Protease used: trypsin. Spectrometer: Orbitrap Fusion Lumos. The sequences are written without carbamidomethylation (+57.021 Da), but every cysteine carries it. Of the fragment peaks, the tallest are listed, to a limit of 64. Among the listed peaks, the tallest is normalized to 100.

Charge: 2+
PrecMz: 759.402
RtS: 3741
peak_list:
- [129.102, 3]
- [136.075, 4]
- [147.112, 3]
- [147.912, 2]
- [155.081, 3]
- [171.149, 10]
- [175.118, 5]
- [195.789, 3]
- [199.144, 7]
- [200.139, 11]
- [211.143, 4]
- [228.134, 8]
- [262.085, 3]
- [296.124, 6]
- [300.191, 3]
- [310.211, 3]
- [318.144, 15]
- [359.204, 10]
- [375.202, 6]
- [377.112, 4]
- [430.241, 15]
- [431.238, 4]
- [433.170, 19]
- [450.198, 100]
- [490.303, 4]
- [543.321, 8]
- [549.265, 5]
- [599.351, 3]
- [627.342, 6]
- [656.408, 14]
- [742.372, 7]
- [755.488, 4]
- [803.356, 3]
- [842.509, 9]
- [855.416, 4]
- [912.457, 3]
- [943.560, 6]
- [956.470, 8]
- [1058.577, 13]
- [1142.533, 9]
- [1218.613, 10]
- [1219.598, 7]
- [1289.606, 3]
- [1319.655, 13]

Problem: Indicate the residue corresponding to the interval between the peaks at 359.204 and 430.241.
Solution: Here the gap is 71.037, a match for alanine (A) with its residue mass of 71.037.

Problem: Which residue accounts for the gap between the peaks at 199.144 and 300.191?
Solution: The difference is 101.047, which corresponds to threonine (T), residue mass 101.048.

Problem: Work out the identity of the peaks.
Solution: {"a(2)": 171.15, "y(1)": 175.12, "b(2)": 199.14, "b(3)": 300.19, "y(3)": 359.20, "int(TCD)": 377.11, "y(4)": 430.24, "y(5)": 543.32, "y(6)": 656.41, "y(8)": 842.51, "y(9)": 943.56, "y(10)": 1058.58, "y(11)": 1218.61, "y(12)": 1319.66}

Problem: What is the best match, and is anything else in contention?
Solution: VVTCDTSVLIAPSR
Match probability: 99%
Further peaks fit a co-eluting peptide: NLFWTSYDTNKK (2+, m/z 758.87): y(1) 147.11, b(2) 228.13, b(3) 375.20, y(7) 855.42, y(8) 956.47, y(10) 1289.61